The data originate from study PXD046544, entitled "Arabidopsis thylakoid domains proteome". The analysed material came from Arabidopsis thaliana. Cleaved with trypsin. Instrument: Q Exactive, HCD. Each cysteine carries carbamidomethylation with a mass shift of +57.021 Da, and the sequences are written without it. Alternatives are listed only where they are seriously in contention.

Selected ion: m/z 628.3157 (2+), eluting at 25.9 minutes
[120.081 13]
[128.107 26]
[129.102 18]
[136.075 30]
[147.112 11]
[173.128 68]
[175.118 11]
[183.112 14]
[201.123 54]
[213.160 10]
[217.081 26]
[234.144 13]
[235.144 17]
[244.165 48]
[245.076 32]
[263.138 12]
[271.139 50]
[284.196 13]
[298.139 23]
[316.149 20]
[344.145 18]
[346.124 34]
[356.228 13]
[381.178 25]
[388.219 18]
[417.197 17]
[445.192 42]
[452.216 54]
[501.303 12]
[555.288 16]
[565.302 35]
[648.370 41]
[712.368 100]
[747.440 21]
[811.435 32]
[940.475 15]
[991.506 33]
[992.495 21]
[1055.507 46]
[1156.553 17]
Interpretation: VTDEVFIAM[Oxidation]SK
Reliability: 99%
Mods: oxidation on M9
Formula: C55H90N12O19S
Calculated monoisotopic mass: 1254.6166 Da
Mass error: +0.2 ppm
Intensity explained: 76%
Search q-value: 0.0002
Observed mass: 1254.617 Da
Peak assignments: y1 147.112, y2 234.144, y3 381.178, y4 452.216, y5 565.302, y6 712.368, y7 811.435, y8 940.475, y9 1055.507, y10 1156.553, b2 201.123, b3 316.149, b4 445.192, y1-H2O 129.102, y4-CH4SO 388.219, y5-CH4SO 501.303, y6-CH4SO 648.370, y7-CH4SO 747.440, y9-CH4SO 991.506, b2-H2O 183.112, b3-H2O 298.139, a2 173.128, a4 417.197, int(TD) 217.081, int(DE) 245.076, int(DEV) 344.145, int(TDE) 346.124, immonium F 120.081